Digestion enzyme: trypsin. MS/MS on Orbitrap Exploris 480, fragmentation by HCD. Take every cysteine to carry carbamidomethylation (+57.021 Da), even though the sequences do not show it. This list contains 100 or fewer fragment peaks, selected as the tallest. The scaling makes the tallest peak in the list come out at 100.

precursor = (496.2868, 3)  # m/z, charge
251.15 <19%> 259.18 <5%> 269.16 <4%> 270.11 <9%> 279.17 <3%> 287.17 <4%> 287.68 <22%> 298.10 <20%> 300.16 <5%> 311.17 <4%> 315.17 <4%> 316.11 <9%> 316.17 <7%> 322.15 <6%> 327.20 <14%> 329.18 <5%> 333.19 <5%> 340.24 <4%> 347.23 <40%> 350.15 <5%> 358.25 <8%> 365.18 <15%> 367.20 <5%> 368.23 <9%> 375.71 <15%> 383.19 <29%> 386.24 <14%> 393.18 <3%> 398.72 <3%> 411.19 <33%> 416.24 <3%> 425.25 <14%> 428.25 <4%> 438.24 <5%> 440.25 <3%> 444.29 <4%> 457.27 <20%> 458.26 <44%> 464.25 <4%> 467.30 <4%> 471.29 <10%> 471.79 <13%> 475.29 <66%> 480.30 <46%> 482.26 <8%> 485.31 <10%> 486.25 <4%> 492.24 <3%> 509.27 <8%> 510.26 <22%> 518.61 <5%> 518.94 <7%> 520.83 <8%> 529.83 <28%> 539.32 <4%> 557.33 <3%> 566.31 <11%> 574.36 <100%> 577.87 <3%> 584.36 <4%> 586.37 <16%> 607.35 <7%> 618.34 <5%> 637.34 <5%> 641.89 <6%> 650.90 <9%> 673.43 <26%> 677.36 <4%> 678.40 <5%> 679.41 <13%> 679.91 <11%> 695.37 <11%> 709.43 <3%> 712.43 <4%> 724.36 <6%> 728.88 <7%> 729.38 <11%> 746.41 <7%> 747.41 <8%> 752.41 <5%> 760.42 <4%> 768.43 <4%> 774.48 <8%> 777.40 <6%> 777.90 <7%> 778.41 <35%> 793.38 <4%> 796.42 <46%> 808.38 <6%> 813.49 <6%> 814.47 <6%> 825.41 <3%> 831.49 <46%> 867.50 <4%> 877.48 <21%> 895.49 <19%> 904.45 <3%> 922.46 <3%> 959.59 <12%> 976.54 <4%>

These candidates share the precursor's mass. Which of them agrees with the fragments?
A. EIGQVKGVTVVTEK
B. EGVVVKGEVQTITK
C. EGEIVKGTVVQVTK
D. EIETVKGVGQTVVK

Best fit: C

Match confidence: 99%
Matched peaks: 347.23 y3 +VTK, 475.29 y4 +Q, 574.36 y5 +V, 287.68 y5++, 673.43 y6 +V, 774.48 y7 +T, 831.49 y8 +G, 959.59 y9 +K, 480.30 y9++, 529.83 y10++ +V, 586.37 y11++ +I, 650.90 y12++ +E, 316.11 b3 +EGE, 457.27 y4-H2O, 458.26 y4-NH3, 557.33 y5-NH3, 279.17 y5-NH3++, 813.49 y8-H2O, 814.47 y8-NH3, 471.29 y9-H2O++, 471.79 y9-NH3++, 520.83 y10-H2O++, 641.89 y12-H2O++, 298.10 b3-H2O, 411.19 b4-H2O, 510.26 b5-H2O, 695.37 b7-H2O, 796.42 b8-H2O, 398.72 b8-H2O++, 895.49 b9-H2O, 269.16 KGT-H2O internal, 287.17 KGT internal, 300.16 GEI internal, 311.17 QVT-H2O internal, 327.20 VVQ internal, 329.18 QVT internal, 386.24 VKGT internal, 428.25 TVVQ internal